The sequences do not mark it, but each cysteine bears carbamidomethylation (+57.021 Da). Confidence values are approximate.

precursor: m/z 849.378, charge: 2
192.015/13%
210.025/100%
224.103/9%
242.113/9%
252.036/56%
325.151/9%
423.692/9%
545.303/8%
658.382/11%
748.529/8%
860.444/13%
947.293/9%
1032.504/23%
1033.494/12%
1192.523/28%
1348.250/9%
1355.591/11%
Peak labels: b3-H2O (224.103), b3 (242.113), b4-H2O (325.151), y4 (545.303), y5 (658.382), y7 (860.444), y9 (1032.504), y10 (1192.523), y11 (1355.591)
Likeliest peptide: PSGTYCGDSDLQLER
P(correct): 0.99
Elemental formula: C69H108N20O28S | Calculated monoisotopic mass: 1696.7363 Da | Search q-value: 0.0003 | Residues the ladder does not order: P1-G3, G7-D8, S9-D10, Q12-R15

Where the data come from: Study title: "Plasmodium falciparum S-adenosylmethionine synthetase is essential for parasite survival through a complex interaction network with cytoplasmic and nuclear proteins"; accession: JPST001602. Conditions of this sample: organism: Plasmodium falciparum; strain: NF54; extract: streptavidin pull-down of biotinylated proteins; method: nanoLC-MS/MS Orbitrap Exploris 480 DDA positive mode. Proteolysis: trypsin. Ions fragmented via HCD.